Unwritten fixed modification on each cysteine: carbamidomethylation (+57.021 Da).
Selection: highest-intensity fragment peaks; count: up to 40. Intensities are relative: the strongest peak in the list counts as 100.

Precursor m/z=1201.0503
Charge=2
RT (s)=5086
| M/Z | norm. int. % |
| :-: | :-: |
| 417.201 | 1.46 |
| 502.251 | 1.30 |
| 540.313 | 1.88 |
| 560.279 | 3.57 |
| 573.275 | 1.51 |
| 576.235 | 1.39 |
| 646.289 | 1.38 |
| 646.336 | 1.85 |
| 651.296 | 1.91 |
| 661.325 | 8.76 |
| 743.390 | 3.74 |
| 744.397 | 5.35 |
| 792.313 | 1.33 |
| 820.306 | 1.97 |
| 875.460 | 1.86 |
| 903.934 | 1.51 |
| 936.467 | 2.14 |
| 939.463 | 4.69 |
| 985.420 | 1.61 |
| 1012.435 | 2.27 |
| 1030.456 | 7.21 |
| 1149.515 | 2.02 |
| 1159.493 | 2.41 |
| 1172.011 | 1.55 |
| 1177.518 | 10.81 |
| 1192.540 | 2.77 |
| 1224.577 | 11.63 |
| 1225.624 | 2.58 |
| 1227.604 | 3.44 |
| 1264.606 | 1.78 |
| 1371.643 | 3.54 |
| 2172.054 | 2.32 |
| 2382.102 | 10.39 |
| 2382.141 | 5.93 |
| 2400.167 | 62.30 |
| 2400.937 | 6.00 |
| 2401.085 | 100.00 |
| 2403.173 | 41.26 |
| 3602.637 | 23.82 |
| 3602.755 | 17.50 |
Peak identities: 2401.085 = p, 1224.577 = y10, 1177.518 = b10, 939.463 = y7, 1371.643 = y11, 1192.540 = p-17^2, 1159.493 = b10-18, 1012.435 = b9-18, 1149.515 = a10, 820.306 = b7, 792.313 = a7
Hits:
* IDSTECNPIFPGMNYCTILR: 0.90
Theoretical neutral mass: 2400.0912 Da; Matched intensity: 39%; Cleavages seen: 4 of 19; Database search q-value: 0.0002

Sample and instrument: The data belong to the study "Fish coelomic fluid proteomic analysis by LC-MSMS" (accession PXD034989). Protease for the digest: trypsin. The peptides were measured on timsTOF Pro.